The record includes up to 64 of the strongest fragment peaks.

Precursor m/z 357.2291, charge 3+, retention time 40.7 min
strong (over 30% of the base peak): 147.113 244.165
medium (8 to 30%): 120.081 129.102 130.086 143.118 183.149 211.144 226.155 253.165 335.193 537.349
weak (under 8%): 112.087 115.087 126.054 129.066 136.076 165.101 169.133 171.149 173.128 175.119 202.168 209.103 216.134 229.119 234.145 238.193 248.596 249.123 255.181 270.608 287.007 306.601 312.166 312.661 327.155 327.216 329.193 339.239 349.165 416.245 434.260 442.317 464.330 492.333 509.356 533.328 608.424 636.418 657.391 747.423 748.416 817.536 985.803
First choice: [Carbamidomethyl]-LRPLVVTSK
Match confidence: medium
Measured neutral mass: 1068.665 Da
Fragment annotation:
112.087	imm R-NH3
129.102	y1-H2O
130.086	y1-NH3
143.118	a1
147.113	y1
216.134	y2-H2O
234.145	y2
327.216	b2
335.193	y3
434.260	y4
509.356	a4
533.328	y5
537.349	b4
608.424	a5
636.418	b5

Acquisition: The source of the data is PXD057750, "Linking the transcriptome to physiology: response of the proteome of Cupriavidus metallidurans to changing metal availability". Organism: Cupriavidus metallidurans CH34. Experimental condition: medium: Tris-buffered mineral salt medium with sodium gluconate. Protease: trypsin. Note that the data were acquired on Orbitrap Exploris 480 with HCD fragmentation.